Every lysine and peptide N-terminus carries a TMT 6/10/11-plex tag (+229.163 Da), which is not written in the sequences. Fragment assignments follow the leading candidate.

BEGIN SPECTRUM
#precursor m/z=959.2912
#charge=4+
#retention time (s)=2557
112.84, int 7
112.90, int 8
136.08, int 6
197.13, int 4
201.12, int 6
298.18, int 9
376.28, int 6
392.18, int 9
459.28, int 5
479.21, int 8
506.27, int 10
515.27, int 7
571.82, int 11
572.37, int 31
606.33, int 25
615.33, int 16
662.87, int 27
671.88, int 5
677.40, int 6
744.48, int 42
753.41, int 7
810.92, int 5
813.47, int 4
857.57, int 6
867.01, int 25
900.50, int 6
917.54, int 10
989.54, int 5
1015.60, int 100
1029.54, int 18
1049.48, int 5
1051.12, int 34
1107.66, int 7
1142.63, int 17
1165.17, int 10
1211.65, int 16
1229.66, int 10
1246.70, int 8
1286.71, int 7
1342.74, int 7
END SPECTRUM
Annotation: 376.28 y1 +K, 744.48 y5, 857.57 y6 +I, 867.01 y15++, 917.54 y16++ +T, 1015.60 y18++ +PV, 677.40 y18+++, 1051.12 y19++ +A, 1107.66 y20++ +I, 1165.17 y21++ +D, 1246.70 y22++ +Y, 459.28 b2 +TQ, 572.37 b3 +L, 813.47 b6 +PSG, 900.50 b7 +S, 1029.54 b8 +E, 1142.63 b9 +L, 1229.66 b10 +S, 1342.74 b11 +L, 1211.65 b10-H2O, 197.13 PV internal, 201.12 LS internal, 298.18 LPS internal, 392.18 LYD internal, 479.21 SLYD internal, 136.08 imm. Y
Best hit: TQLPSGSELSLYDIAPVTPGVAVDLSHIPTAVK
Posterior probability: 99%
Mods: only the fixed ones | Mass error: +3.3 ppm | Bond coverage: 17 of 32 | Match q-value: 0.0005 | Precursor neutral mass: 3833.136 Da | Residues the ladder does not order: T1-Q2, P4-G6, P16-V17, P19-H27, P29-V32

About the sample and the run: The sample was digested using trypsin. The experiment used HCD for fragmentation.